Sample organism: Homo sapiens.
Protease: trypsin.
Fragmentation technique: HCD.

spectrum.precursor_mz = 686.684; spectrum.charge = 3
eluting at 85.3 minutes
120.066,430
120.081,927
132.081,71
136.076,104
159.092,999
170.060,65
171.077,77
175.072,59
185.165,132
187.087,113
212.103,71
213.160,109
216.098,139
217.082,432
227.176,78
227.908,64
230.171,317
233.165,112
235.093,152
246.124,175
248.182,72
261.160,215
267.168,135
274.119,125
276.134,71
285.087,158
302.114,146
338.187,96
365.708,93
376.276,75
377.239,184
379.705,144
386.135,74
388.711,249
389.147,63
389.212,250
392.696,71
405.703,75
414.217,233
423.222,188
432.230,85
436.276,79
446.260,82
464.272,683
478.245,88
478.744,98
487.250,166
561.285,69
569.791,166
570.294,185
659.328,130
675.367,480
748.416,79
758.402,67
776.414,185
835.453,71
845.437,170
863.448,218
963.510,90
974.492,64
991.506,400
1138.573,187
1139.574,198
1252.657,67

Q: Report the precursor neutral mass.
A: Result 2057.030 Da; calc: (m/z − 1.00728) × 3.

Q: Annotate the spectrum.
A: y(1) (120.066), Imm-F (120.081), Imm-W (159.092), internal SS (175.072), internal LV-CO (185.165), internal PN (212.103), internal LV (213.160), internal NT (216.098), y(2)-H2O (217.082), internal LL (227.176), whole tag (230.171), internal FL-CO (233.165), y(2) (235.093), internal SW-CO (246.124), internal FL (261.160), internal SW (274.119), internal QF (276.134), internal WD (302.114), b(1) (377.239), internal SWD (389.147), a(2) (436.276), b(2)-H2O (446.260), b(2) (464.272), b(4) (675.367), a(5) (748.416), b(5)-H2O (758.402), b(5) (776.414), a(6) (835.453), b(6)-H2O (845.437), b(6) (863.448), a(7) (963.510), b(7) (991.506), b(8) (1138.573), b(8) isotope (1139.574)

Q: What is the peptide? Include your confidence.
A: [TMT6plex]-FSPNTSQFLLVSSWDT
Posterior probability: 0.99
Also possible: none

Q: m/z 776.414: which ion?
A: At m/z 776.414 the ion is b(5), which denotes the first 5 residues (FSPNT), charge 1+.

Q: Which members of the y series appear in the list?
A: y1 and y2.

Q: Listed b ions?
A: b1, b2, b4, b5, b6, b7 and b8.

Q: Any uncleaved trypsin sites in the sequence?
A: There are none.